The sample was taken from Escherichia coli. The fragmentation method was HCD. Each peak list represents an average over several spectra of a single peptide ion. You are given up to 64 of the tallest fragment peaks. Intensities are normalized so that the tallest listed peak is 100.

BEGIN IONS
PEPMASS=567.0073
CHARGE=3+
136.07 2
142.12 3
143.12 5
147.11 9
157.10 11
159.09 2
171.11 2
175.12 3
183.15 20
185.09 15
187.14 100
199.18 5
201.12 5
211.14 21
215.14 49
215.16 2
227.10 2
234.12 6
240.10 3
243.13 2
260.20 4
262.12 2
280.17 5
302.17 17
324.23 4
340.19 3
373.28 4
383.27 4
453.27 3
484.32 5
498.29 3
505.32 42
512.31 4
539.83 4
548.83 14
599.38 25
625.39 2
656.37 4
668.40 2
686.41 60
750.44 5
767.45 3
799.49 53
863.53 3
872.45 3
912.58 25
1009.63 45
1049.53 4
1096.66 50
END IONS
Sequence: M[Oxidation]LKTISPLISPELLK [99%]
PTMs: oxidation on M1 | Calculated mass: 1698.0001 Da | Backbone bonds with an ion: 9 of 14 | From protein: L-fucose mutarotase (fucU, P0AEN8) | Order not fixed by the main ion series: M1-I5, P11-E12
Annotation:
y1	147.11
y2	260.20
y3	373.28
y3++	187.14
y5	599.38
y6	686.41
y7	799.49
y8	912.58
y9	1009.63
y9++	505.32
y10	1096.66
y10++	548.83
y4-H2O	484.32
y6-H2O	668.40
y10-H2O++	539.83
int(SP-CO)	157.10
int(PL-CO)	183.15
int(SP)	185.09
int(IS)	201.12
int(PL)	211.14
int(TI)	215.14
int(PE)	227.10
int(EL)	243.13
int(TIS)	302.17
int(PLI)	324.23
int(PEL)	340.19
int(PELL)	453.27